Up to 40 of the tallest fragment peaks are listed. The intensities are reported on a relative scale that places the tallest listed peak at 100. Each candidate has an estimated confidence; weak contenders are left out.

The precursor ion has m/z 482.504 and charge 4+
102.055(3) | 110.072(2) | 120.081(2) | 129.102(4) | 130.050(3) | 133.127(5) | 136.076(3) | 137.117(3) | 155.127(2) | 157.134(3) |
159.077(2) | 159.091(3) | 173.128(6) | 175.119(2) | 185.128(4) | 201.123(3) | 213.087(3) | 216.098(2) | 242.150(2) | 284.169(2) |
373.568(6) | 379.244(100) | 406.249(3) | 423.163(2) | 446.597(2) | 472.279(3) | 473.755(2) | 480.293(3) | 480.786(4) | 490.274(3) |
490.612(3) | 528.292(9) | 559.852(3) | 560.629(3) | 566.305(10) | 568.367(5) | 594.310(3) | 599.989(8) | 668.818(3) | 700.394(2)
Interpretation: [Acetyl]-STNNMSDPRRPNKVLR
Reliability: 85%
Theoretical neutral mass: 1925.9854 Da; Share of listed intensity explained: 66%; Bond coverage: 7 of 15; Order not shown by the fragments: S6-D7, P8-L15
Annotation:
102.055(3) = a1 | 110.072(2) = ? | 120.081(2) = ? | 129.102(4) = ? | 130.050(3) = b1 | 133.127(5) = ? | 136.076(3) = ? | 137.117(3) = ? | 155.127(2) = ? | 157.134(3) = ? |
159.077(2) = ? | 159.091(3) = ? | 173.128(6) = ? | 175.119(2) = y1 | 185.128(4) = ? | 201.123(3) = ? | 213.087(3) = b2-H2O | 216.098(2) = int. TN | 242.150(2) = ? | 284.169(2) = ? |
373.568(6) = ? | 379.244(100) = y9^3 | 406.249(3) = ? | 423.163(2) = ? | 446.597(2) = y11^3 | 472.279(3) = ? | 473.755(2) = ? | 480.293(3) = ? | 480.786(4) = ? | 490.274(3) = y12^3 |
490.612(3) = y12^3 13C | 528.292(9) = y13^3 | 559.852(3) = y9-NH3^2 | 560.629(3) = ? | 566.305(10) = y14^3 | 568.367(5) = y9^2 | 594.310(3) = ? | 599.989(8) = y15^3 | 668.818(3) = ? | 700.394(2) = ?

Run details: The sample material stems from Homo sapiens. Experimental condition: extract: whole proteome; method: triplex SILAC (light/medium/heavy), basic reversed-phase fractionation, Q Exactive; silac mix: light DMSO, medium lenalidomide 1 uM, heavy lenalidomide 10 uM; fraction: 05. The digest was prepared with trypsin. Precursor fragmentation: HCD.